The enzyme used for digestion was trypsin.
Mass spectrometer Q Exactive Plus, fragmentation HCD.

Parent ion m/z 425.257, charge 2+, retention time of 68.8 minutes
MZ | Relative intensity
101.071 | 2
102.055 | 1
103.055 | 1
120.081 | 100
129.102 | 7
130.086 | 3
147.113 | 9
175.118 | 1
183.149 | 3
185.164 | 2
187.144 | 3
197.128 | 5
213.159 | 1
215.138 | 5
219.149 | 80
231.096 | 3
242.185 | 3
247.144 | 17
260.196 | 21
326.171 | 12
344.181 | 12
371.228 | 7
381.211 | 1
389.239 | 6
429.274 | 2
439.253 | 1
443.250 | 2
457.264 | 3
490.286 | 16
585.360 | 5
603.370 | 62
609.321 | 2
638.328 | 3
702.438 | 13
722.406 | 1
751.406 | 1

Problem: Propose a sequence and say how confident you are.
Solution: FVLTELK
Est. probability: 0.99
Runners-up: -

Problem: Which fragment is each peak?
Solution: 120.081 [immonium F], 219.149 [a2], 603.370 [y5], 260.196 [y2], 247.144 [b2], 490.286 [y4], 702.438 [y6], 326.171 [int(LTE-H2O)], 344.181 [int(LTE)], 147.113 [y1], 129.102 [y1-H2O], 371.228 [y3-H2O], 389.239 [y3], 585.360 [y5-H2O], 197.128 [int(LT-H2O)], 215.138 [int(LT)], 231.096 [int(TE)], 130.086 [y1-NH3], 187.144 [int(LT-CO)], 457.264 [int(LTEL)], 242.185 [y2-H2O], 443.250 [int(VLTE)], 185.164 [int(VL-CO)], 102.055 [immonium E], 213.159 [int(VL)]

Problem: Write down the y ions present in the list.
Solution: y1, y2, y3, y4, y5 and y6.

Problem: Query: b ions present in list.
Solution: b2.